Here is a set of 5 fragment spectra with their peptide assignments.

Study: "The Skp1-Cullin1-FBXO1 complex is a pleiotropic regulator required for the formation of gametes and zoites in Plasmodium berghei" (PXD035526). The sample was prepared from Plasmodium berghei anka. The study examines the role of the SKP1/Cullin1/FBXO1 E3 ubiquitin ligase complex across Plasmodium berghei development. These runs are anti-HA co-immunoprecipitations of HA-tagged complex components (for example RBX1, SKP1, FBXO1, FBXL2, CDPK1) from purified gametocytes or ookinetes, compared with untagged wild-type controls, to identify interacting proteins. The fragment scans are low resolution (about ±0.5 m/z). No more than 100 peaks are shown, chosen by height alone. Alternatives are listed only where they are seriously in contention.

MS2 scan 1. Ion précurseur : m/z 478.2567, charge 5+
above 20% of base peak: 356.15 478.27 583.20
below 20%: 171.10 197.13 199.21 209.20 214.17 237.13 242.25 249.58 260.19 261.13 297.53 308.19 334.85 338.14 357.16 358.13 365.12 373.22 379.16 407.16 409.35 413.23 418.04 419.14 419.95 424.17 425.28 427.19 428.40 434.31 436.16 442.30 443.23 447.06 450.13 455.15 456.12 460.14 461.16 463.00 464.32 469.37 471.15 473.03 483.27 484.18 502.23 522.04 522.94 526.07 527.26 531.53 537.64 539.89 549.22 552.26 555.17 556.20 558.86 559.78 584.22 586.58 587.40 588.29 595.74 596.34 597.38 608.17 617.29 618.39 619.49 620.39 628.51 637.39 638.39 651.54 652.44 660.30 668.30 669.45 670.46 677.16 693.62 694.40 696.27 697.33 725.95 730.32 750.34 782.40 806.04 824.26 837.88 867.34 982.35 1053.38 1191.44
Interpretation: FAHVAGLQLIM[+15.9949]HADHLDEIIK [99%]
Explained peaks: 260.19 y2 | 356.15 b3 | 357.16 b3 M+1 | 373.22 y3 | 427.19 a4 | 434.31 y7++ | 455.15 b4 | 484.18 y12+++ | 502.23 y4 | 558.86 y14-H2O+++ or y14-NH3+++ | 583.20 b6 | 584.22 b6 M+1 | 595.74 y10++ | 617.29 y5 | 618.39 y5 M+1 | 669.45 y11++ | 696.27 b7 | 697.33 b7 M+1 | 725.95 y12++ | 730.32 y6 | 782.40 y13++ | 824.26 b8 | 867.34 y7 | 982.35 y8 | 1053.38 y9

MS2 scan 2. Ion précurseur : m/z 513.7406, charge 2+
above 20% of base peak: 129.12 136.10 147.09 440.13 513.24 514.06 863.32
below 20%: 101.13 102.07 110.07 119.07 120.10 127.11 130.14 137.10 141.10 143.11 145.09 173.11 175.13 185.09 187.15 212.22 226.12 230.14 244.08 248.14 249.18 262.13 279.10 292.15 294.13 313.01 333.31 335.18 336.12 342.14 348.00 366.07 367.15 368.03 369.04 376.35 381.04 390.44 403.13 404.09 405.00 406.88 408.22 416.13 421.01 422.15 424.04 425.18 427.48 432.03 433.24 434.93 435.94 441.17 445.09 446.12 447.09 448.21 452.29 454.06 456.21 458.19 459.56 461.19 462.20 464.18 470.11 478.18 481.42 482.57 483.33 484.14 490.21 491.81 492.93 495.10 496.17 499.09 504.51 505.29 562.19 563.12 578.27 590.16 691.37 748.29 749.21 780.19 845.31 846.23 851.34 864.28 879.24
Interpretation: YN[+0.9840]GINESTK [99%]
Explained peaks: 129.12 y1-H2O | 147.09 y1 | 230.14 y2-H2O | 248.14 y2 | 262.13 b2-NH3 | 279.10 b2 | 335.18 y3 | 464.18 y4 | 578.27 y5 | 691.37 y6 | 748.29 y7 | 749.21 y7 M+1 | 863.32 y8 | 864.28 y8 M+1

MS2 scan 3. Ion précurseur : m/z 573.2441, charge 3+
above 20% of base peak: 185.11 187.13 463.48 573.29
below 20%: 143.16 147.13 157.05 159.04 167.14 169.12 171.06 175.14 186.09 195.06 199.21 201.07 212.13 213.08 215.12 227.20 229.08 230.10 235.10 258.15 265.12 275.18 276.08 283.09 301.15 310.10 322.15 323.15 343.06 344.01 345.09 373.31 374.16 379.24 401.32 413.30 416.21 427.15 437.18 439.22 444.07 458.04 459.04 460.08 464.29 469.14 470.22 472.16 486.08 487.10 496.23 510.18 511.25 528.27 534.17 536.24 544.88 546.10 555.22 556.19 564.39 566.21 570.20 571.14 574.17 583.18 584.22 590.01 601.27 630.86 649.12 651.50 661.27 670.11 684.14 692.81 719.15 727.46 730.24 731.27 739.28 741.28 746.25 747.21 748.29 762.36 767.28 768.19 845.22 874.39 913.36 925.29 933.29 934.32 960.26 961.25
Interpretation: DNNNN[+0.9840]GKDDFNFFR [85%]; or DNN[+0.9840]NNGKDDFNFFR [5%]
The peaks do not settle the modification site.
Explained peaks (first sequence): 175.14 y1 | 230.10 b2 | 322.15 y2 | 344.01 b3 | 437.18 b8++ | 458.04 b4 | 469.14 y3 | 470.22 y3 M+1 | 544.88 y8++ | 583.18 y4 | 584.22 y4 M+1 | 630.86 y10++ | 730.24 y5 | 845.22 y6 | 960.26 y7 | 961.25 y7 M+1

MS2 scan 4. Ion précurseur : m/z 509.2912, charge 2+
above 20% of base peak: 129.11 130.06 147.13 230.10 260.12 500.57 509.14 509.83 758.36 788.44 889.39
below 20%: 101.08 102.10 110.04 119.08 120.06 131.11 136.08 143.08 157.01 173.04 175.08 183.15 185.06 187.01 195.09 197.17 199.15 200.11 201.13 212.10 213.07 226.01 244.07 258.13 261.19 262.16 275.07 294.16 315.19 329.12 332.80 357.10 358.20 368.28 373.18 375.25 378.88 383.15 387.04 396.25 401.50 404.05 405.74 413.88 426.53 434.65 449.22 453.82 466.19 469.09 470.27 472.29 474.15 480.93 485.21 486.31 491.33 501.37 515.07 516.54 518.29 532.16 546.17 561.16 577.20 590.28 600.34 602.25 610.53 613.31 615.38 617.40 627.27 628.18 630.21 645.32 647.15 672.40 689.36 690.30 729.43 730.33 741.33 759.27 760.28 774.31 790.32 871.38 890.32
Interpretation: KC[+57.0215]NELLIK [99%]
Explained peaks: 101.08 a1 | 129.11 y1-H2O | 147.13 y1 | 260.12 y2 | 373.18 y3 | 486.31 y4 | 515.07 b4-NH3 | 532.16 b4 | 615.38 y5 | 627.27 b5-H2O | 645.32 b5 | 729.43 y6 | 741.33 b6-NH3 | 758.36 b6 | 759.27 b6 M+1 | 871.38 b7 | 889.39 y7 | 890.32 y7 M+1

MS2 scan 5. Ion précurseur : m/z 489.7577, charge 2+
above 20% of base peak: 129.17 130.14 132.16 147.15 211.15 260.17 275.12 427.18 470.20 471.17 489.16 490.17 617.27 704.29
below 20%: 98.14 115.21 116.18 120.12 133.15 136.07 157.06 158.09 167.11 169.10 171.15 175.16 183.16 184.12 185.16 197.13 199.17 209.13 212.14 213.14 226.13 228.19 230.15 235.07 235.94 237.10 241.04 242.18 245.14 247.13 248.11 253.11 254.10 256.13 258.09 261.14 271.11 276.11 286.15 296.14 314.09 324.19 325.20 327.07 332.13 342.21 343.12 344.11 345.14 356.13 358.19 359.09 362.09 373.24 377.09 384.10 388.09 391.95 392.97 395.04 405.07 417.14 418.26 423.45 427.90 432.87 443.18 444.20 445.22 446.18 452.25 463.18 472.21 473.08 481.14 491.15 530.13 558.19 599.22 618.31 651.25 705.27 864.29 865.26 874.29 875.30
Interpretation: NC[+57.0215]SFPLLK [99%]
Explained peaks: 120.12 imm(F) | 129.17 y1-H2O | 147.15 y1 | 235.94 y4++ | 242.18 y2-H2O | 247.13 a2 | 258.09 b2-NH3 | 260.17 y2 | 275.12 b2 | 344.11 b3-H2O | 362.09 b3 | 373.24 y3 | 432.87 y7++ | 470.20 y4 | 471.17 y4 M+1 | 617.27 y5 | 618.31 y5 M+1 | 704.29 y6 | 705.27 y6 M+1